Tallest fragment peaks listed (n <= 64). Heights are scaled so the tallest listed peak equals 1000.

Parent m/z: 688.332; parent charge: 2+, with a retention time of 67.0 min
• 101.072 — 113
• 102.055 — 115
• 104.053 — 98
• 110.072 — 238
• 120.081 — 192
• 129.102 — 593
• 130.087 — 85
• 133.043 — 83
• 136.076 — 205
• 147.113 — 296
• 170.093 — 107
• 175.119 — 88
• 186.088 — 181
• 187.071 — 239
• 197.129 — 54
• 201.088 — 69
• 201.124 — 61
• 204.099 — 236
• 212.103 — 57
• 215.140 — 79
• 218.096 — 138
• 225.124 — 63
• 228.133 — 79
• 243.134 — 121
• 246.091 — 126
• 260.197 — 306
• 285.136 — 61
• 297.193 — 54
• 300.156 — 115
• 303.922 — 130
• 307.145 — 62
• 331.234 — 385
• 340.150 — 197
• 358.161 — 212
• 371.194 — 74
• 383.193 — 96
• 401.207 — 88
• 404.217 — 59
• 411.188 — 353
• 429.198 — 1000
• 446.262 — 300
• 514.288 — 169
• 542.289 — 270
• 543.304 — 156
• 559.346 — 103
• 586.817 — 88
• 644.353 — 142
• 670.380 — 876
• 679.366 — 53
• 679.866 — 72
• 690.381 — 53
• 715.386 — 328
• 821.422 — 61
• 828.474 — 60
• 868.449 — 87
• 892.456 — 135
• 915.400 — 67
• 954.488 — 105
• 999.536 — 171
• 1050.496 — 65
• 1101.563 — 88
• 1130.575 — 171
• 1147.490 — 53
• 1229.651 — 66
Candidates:
- NMMGNIAGANNLR - high, 90%
Molecular formula: C54H94N20O18S2
Monoisotopic mass: 1374.6496 Da
Share of listed intensity explained: 12%
Bonds covered: 6 of 12
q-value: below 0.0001
Protein match: Plakophilin-1 (Pkp1, P97350)
Location: 710-722
Species: Mus musculus
Assignments: 175.119 [y1+ +R], 644.353 [y6+], 715.386 [y7+ +A], 828.474 [y8+ +I], 999.536 [y10+ +GN], 1130.575 [y11+ +M], 246.091 [b2+ +NM], 218.096 [a2+], 104.053 [immonium M]

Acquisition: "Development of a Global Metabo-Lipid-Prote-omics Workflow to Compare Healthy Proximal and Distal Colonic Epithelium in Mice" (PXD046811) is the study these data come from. Sample: Mus musculus. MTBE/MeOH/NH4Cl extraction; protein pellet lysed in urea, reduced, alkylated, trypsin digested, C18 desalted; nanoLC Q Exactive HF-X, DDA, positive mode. Sample details: genotype: wild type; health: healthy. The digestion used trypsin. MS/MS on Q Exactive HF-X, fragmentation by HCD.